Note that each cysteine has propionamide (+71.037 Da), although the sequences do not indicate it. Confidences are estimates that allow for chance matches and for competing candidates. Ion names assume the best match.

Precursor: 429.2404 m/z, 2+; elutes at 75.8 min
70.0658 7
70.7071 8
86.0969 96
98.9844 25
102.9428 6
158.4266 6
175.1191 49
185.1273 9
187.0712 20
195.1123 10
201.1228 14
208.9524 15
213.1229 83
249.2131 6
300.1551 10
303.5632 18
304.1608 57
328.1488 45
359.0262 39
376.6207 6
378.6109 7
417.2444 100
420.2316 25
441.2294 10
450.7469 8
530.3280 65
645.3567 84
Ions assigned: 175.12: y1 +R, 304.16: y2 +E, 417.24: y3 +I, 530.33: y4 +L, 645.36: y5 +D, 213.12: b2 +(fo)-LA, 328.15: b3 +D, 441.23: b4 +L, 195.11: b2-H2O, 185.13: a2, 300.16: a3, 420.23: parent-H2O 2+, 187.07: AD internal, 86.10: imm(L/I)
Peptide candidates:
1. (fo)-LADLIER, probable
Modified residues: formylation on the N-terminus
Elemental formula: C37H64N10O13
Calculated monoisotopic mass: 856.4654 Da
Mass error: +0.9 ppm
Backbone bonds with an ion: 5 of 6
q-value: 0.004
Order not shown by the fragments: L1-A2

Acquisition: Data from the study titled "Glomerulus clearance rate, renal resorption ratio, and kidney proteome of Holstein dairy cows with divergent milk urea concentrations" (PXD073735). Sample organism: Bos taurus. The sample: strain: German Holstein; material: kidney cortex and medulla; medium: total mixed ration, 15% crude protein. Proteins were subjected to digestion with trypsin. Acquired on Q Exactive HF.